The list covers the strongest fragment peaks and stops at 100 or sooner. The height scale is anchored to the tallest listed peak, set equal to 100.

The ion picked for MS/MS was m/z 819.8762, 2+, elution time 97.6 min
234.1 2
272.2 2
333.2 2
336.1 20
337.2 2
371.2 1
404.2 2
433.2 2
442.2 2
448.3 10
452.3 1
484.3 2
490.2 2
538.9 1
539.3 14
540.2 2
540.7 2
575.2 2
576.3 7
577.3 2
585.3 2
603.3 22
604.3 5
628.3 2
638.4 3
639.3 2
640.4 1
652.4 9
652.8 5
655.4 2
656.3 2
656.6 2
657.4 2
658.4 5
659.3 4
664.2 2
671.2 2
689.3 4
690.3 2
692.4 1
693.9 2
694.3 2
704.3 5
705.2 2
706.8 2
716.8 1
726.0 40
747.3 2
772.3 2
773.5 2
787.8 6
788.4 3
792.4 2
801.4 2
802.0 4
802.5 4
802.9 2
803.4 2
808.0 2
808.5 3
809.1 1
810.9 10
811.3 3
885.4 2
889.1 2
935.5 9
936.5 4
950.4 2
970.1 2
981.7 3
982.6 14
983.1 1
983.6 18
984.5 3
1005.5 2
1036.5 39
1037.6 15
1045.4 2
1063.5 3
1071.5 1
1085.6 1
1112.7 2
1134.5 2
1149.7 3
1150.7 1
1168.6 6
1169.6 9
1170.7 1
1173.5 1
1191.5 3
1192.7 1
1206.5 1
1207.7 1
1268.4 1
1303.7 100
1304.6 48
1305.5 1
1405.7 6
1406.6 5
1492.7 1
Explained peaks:
333.2	y3 +VSK
448.3	y4 +D
576.3	y5 +Q
689.3	y6 +L
935.5	y8 +DM
1036.5	y9 +T
1149.7	y10 +I
1303.7	y12 +PG
652.4	y12++
726.0	y13++ +M(ox)
336.1	b3 +GMM(ox)
603.3	b6 +PGI
704.3	b7 +T
950.4	b9 +DM
1063.5	b10 +L
1191.5	b11 +Q
1405.7	b13 +DV
802.5	y7-H2O
1045.4	b10-H2O
810.9	parent-H2O++
577.3	y5 isotope
604.3	b6 isotope
690.3	y6 isotope
705.2	b7 isotope
936.5	y8 isotope
1037.6	y9 isotope
1150.7	y10 isotope
1192.7	b11 isotope
1304.6	y12 isotope
1406.6	b13 isotope
Suggested sequence: GMM(ox)PGITDMLQDVSK
ID confidence: good
Could also be: none in contention
PTMs: oxidation on M3; Calculated monoisotopic mass: 1637.7463 Da; Error: -5.2 ppm; Explained intensity: 66%; Bonds covered: 10 of 14; Taxon: Prymnesium parvum; Neutral mass: 1637.738 Da; Order not shown by the fragments: G1-M2, P4-G5, D8-M9, S14-K15

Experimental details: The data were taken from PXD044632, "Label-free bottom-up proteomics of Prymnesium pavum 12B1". The sample was sourced from Prymnesium parvum. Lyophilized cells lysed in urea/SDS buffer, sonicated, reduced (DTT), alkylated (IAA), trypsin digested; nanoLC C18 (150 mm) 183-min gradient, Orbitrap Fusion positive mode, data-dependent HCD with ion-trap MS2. The sample: strain: 12B1; material: lyophilized cell pellet; extract: tryptic peptides (urea/SDS lysate). The peptides result from digestion with trypsin. Fragmentation was carried out by CID, with Orbitrap Fusion as the instrument. Fragment m/z values are accurate only to about 0.5.